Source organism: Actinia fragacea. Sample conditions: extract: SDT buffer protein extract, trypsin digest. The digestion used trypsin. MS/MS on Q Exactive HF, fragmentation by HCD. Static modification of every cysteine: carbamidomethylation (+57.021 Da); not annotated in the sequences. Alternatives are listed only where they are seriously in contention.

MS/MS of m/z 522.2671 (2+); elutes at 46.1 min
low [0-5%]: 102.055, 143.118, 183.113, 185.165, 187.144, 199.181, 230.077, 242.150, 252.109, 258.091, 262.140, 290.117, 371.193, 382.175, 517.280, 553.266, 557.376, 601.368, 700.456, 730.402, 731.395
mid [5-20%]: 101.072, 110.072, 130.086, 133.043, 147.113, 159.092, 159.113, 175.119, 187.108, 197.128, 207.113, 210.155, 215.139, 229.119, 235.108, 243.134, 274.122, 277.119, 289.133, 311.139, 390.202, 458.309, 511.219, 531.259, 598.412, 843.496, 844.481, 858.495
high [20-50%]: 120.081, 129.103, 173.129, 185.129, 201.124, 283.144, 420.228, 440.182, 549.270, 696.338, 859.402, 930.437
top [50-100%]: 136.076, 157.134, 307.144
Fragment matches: 102.055 [imm E], 120.081 [imm F], 129.103 [y1-H2O], 130.086 [y1-NH3], 133.043 [imm C(cam)], 136.076 [imm Y], 147.113 [y1], 157.134 [a2], 185.129 [b2], 207.113 [AY-CO internal], 215.139 [EI-CO internal], 235.108 [AY internal], 243.134 [EI internal], 274.122 [IC internal], 277.119 [FE internal], 283.144 [YF-CO internal], 289.133 [y2-H2O], 290.117 [y2-NH3], 307.144 [y2], 311.139 [YF internal], 382.175 [AYF internal], 390.202 [FEI internal], 420.228 [y3], 440.182 [YFE internal], 511.219 [AYFE internal], 531.259 [y4-H2O], 549.270 [y4], 553.266 [YFEI internal], 696.338 [y5], 859.402 [y6], 930.437 [y7]
Assignment: LAYFEICK (prob. 99%)
Modified residues: only the fixed ones
Share of listed intensity explained: 76%
Backbone bonds with an ion: 7 of 7
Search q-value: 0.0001
Precursor neutral mass: 1042.520 Da
Order taken from the database: none